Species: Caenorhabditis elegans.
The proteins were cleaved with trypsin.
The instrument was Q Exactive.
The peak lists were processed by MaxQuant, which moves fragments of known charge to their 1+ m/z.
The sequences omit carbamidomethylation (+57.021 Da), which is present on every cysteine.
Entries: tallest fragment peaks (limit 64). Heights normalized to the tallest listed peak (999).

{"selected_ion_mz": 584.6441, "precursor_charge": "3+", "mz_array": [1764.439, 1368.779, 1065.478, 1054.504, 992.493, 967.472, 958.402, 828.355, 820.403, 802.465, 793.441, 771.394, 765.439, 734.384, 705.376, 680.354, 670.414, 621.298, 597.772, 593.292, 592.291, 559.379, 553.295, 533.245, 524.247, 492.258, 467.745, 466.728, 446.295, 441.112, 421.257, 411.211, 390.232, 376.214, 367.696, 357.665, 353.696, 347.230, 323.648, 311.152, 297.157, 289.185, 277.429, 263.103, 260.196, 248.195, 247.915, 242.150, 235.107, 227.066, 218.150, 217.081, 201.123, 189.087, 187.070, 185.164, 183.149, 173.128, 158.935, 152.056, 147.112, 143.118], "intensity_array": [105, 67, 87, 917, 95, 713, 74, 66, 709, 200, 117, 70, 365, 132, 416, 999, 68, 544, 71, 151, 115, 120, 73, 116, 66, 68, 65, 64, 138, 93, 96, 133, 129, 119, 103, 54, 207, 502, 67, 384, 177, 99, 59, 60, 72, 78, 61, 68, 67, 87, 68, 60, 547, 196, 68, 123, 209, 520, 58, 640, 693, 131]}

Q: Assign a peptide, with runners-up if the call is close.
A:
- PISHGELSEDQLVSLK, 99%

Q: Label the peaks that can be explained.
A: y1 at 147.11, y2 at 260.20, y3 at 347.23, y4 at 446.30, y5 at 559.38, y7 at 802.47, y14^2+ at 771.39, b5 at 492.26, b6 at 621.30, b6^2+ at 311.15, b7 at 734.38, b7^2+ at 367.70, b8^2+ at 411.21, b10 at 1065.48, b10^2+ at 533.25, y6-NH3 at 670.41, b9-H2O^2+ at 466.73, b10-H2O^2+ at 524.25, a2 at 183.15

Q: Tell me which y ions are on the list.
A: y1, y2, y3, y4, y5, y7 and y14.